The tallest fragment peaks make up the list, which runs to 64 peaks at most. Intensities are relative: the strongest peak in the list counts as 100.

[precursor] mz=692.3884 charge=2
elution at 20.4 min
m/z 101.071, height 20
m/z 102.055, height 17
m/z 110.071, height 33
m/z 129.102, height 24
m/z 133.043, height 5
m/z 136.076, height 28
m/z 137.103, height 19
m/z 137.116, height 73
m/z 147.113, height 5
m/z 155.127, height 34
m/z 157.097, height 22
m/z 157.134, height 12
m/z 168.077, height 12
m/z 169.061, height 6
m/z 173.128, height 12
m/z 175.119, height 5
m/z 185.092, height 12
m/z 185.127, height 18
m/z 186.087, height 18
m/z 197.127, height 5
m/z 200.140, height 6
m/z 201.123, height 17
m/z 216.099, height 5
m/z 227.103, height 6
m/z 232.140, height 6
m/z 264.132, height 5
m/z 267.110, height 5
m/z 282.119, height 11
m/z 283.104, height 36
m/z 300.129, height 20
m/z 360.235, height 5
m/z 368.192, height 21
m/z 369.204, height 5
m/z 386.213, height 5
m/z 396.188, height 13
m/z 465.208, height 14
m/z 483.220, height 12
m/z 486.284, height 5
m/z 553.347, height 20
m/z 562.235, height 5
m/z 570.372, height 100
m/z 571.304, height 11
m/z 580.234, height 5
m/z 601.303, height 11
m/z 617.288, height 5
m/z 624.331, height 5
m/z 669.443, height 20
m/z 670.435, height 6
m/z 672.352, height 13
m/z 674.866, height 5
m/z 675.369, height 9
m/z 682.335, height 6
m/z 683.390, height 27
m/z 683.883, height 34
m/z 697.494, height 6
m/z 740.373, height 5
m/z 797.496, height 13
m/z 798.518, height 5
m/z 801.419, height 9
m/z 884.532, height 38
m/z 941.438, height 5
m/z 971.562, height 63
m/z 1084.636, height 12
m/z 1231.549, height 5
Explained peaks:
101.071 → a_1
168.077 → b_2-18
169.061 → b_2-17
173.128 → int. LS-28
175.119 → y_1
186.087 → b_2
197.127 → int. VP
201.123 → int. LS
216.099 → int. SQ
282.119 → b_3-18
283.104 → b_3-17
300.129 → b_3
360.235 → y_2
396.188 → b_4-17
483.220 → b_5-17
486.284 → y_8^2
553.347 → y_4-17
570.372 → y_4
669.443 → y_5
683.390 → precursor-18^2
797.496 → y_6
884.532 → y_7
971.562 → y_8
1084.636 → y_9
Top candidate: QGNLSSQVPLK(+57.02)R
Confidence: medium, 70%

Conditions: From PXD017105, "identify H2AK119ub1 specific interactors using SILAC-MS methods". Material from Homo sapiens was analysed. The study seeks nuclear proteins that bind specifically to nucleosomes carrying H2A lysine 119 monoubiquitination. Immobilised unmodified H2A or H2AK119ub1 mononucleosomes were incubated with SILAC light or heavy 293T nuclear extracts, and the pull-downs were combined and analysed in forward and label-swapped reverse experiments, each in duplicate. Experimental condition: strain: HEK293T; material: nuclear extract pull-down; extract: mononucleosome pull-down, in-gel digest; bait: H2AK119ub1 mononucleosome and unmodified H2A mononucleosome mixed. Proteins were proteolysed with trypsin. The mass spectrometer used was Q Exactive, with HCD as the fragmentation method.